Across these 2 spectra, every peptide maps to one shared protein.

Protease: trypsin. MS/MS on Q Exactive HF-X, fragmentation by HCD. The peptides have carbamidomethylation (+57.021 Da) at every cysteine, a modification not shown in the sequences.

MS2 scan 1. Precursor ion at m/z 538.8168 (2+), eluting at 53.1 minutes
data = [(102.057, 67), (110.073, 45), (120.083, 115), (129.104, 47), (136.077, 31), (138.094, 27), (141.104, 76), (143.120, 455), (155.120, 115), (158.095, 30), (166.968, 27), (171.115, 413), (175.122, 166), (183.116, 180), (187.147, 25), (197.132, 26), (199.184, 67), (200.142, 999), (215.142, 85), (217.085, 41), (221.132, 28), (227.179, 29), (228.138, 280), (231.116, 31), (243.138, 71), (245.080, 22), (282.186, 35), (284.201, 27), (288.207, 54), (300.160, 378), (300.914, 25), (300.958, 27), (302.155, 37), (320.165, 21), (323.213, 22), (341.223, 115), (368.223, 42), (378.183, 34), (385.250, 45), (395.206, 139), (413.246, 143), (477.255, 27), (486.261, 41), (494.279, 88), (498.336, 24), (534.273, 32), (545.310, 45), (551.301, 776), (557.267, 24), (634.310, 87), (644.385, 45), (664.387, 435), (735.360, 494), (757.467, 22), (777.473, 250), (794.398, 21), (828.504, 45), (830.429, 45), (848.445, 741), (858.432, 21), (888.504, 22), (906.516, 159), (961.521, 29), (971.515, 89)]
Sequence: GLELIGVGYR
Confidence in the match: 99%
Close rivals: none in contention
Interpreted peaks: y5 = 551.301 | a2 = 143.120 | y6 = 664.387 | b2 = 171.115 | b3 = 300.160 | y7 = 777.473 | y1 = 175.122 | y8 = 906.516 | b4 = 413.246 | y3 = 395.206 | y4 = 494.279 | int. LE-CO = 215.142 | int. LE = 243.138 | Imm-E = 102.057 | int. LI-CO = 199.184 | a4 = 385.250 | y3-NH3 = 378.183 | y5-NH3 = 534.273 | Imm-Y = 136.077 | y1-NH3 = 158.095 | int. LI = 227.179 | y4-NH3 = 477.255 | int. LIG = 284.201 | y8-H2O = 888.504 | int. VGY = 320.165

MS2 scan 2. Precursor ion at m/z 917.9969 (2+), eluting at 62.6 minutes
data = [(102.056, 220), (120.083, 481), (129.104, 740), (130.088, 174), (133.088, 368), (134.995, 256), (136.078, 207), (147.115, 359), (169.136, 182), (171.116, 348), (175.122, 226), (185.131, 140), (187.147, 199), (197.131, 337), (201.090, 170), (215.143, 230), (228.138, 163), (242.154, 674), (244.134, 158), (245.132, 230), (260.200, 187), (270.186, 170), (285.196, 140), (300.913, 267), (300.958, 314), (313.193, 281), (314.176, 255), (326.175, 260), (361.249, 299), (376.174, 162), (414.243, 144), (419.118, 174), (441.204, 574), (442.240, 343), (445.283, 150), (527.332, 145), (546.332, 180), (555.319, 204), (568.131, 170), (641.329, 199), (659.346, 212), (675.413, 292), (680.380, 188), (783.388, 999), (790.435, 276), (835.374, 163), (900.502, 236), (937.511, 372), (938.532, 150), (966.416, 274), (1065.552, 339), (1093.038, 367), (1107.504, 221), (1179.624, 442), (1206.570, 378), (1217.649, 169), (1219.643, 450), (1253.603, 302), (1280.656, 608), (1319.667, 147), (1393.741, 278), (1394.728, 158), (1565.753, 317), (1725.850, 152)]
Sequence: GALAELTNQFDSNLTIK
Confidence in the match: 99%
Close rivals: none in contention
Interpreted peaks: y1-H2O = 129.104 | b3 = 242.154 | y11 = 1280.656 | Imm-F = 120.083 | y10 = 1179.624 | y8 = 937.511 | y1 = 147.115 | b5 = 442.240 | y9 = 1065.552 | y3 = 361.249 | y6 = 675.413 | b4 = 313.193 | y12 = 1393.741 | y7 = 790.435 | int. LAE = 314.176 | Imm-E = 102.056 | b6 = 555.319 | y2 = 260.200 | y1-NH3 = 130.088 | a5 = 414.243 | a4 = 285.196

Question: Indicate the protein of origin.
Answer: Large ribosomal subunit protein uL6 (rplF, A0A1D2LJB4, Brochothrix thermosphacta).

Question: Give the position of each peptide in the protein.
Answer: GALAELTNQFDSNLTIK (29-45), GLELIGVGYR (87-96).

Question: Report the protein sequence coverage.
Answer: covered=27; length=179 residues; coverage=15%